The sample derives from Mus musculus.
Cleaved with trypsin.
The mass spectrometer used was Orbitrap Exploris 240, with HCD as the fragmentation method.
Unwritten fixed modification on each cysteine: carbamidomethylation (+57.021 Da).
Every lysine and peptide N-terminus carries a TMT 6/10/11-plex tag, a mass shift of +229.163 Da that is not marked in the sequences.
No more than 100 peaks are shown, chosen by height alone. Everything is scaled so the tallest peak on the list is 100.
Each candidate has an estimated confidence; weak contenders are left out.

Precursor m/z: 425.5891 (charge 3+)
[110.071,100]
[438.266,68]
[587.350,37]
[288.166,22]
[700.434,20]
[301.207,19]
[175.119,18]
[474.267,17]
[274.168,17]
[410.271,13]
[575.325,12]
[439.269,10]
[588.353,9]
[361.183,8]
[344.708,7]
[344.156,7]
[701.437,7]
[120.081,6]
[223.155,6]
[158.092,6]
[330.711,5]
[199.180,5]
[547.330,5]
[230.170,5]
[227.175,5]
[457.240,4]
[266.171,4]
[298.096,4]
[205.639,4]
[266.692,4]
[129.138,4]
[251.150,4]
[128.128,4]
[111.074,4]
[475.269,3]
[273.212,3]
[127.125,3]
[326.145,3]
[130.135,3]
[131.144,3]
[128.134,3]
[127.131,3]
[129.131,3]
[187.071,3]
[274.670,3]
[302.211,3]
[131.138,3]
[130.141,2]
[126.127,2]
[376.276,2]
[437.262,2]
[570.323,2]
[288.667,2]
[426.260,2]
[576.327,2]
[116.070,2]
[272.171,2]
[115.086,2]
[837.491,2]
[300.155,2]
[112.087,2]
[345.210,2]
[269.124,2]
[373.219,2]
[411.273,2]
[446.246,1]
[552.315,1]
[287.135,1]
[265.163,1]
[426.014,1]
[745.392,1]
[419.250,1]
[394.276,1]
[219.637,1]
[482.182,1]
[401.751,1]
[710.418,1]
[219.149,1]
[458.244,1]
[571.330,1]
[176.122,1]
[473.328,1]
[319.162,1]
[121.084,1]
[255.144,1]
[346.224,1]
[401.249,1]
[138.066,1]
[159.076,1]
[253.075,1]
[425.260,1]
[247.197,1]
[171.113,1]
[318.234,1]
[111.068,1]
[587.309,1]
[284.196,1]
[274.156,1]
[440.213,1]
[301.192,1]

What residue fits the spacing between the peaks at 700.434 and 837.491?
Gap of 137.057 observed, consistent with residue mass 137.059 for histidine (H).

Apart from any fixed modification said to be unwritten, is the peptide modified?
None to report.

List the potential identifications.
AHHLLLGER
Est. probability: 0.99

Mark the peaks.
110.071 immonium H, 111.074 immonium H M+1, 112.087 immonium R-NH3, 126.127 reporter, 127.125 reporter, 127.131 reporter, 128.128 reporter, 128.134 reporter, 129.131 reporter, 129.138 reporter, 130.135 reporter, 130.141 reporter, 131.138 reporter, 131.144 reporter, 158.092 y1-NH3, 159.076 internal GE-CO, 171.113 internal LG, 175.119 y1, 176.122 y1 M+1, 187.071 internal GE, 199.180 internal LL-CO, 219.637 b2++, 223.155 internal HL-CO, 227.175 internal LL, 230.170 intact tag, 251.150 internal HL, 273.212 a1, 284.196 internal LLG, 287.135 y2-NH3, 288.166 b3++, 288.667 b3++ M+1, 300.155 internal LGE, 301.207 b1, 302.211 b1 M+1, 344.156 y3-NH3, 344.708 b4++, 345.210 b4++ M+1, 361.183 y3, 401.249 b5++, 410.271 a2, 411.273 a2 M+1, 419.250 y7++, 438.266 b2, 439.269 b2 M+1, 457.240 y4-NH3, 458.244 y4-NH3 M+1, 474.267 y4, 475.269 y4 M+1, 547.330 a3, 570.323 y5-NH3, 571.330 y5-NH3 M+1, 575.325 b3, 576.327 b3 M+1, 587.350 y5, 588.353 y5 M+1, 700.434 y6, 701.437 y6 M+1, 837.491 y7

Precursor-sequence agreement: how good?
The expected m/z is 425.5892, making the error -0.3 ppm.

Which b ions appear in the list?
b1, b2, b3, b4 and b5.

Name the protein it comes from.
Nicotinate-nucleotide pyrophosphorylase [carboxylating] (Qprt, Q91X91), residues 94 to 102.

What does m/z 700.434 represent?
That's y6 at m/z 700.434, in other words the last 6 residues (LLLGER), charge 1+.